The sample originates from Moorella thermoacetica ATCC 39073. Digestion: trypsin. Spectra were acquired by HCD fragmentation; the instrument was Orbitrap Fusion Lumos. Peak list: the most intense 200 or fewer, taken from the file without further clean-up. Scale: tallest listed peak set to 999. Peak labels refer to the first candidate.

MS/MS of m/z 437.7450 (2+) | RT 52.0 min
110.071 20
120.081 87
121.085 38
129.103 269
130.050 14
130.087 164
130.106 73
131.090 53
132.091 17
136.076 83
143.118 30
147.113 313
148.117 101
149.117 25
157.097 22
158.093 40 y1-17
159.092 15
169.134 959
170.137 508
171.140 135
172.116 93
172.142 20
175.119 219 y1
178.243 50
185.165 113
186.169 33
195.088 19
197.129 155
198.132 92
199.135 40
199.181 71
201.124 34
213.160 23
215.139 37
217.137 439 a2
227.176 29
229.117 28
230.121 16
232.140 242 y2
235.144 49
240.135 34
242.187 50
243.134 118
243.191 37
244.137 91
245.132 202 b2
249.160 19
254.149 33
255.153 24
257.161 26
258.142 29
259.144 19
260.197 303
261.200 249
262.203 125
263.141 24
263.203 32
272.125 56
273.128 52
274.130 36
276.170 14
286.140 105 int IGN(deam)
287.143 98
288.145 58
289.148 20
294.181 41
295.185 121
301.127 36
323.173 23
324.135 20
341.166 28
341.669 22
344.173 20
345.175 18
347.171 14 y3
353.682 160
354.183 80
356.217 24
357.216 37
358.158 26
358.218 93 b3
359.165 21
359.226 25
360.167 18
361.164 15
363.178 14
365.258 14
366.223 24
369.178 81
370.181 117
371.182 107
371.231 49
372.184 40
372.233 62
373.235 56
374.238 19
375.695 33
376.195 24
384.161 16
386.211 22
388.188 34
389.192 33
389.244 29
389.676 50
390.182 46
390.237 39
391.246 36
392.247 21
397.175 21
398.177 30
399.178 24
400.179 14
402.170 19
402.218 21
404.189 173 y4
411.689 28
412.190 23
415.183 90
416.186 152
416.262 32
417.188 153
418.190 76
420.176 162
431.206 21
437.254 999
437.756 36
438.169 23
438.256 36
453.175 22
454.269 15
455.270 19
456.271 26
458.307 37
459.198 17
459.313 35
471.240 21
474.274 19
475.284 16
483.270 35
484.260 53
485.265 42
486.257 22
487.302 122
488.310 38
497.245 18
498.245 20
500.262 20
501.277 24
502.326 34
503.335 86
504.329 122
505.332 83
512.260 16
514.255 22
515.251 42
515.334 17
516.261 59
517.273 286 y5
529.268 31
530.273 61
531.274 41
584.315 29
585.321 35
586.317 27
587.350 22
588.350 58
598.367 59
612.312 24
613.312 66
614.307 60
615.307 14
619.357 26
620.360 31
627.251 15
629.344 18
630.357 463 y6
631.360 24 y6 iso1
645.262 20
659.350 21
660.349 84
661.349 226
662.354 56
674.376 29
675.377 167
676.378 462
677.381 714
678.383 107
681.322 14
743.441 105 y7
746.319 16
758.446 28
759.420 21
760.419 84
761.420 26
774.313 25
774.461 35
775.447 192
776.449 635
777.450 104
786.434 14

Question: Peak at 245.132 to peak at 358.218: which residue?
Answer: The step is 113.086; leucine or isoleucine (L/I) has residue mass 113.084 and matches it.

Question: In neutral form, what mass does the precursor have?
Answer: 873.475 Da [(m/z − 1.00728) × 2].

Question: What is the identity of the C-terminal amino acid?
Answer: Arginine, symbol R.

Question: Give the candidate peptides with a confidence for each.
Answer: {"MLLIGN(deam)GR": 0.98}

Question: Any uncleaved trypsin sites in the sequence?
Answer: None were missed.

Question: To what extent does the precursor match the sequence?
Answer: The calculated m/z equals 437.7444; accordingly, the error equals +1.4 ppm.

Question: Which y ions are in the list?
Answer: y1, y2, y3, y4, y5, y6 and y7.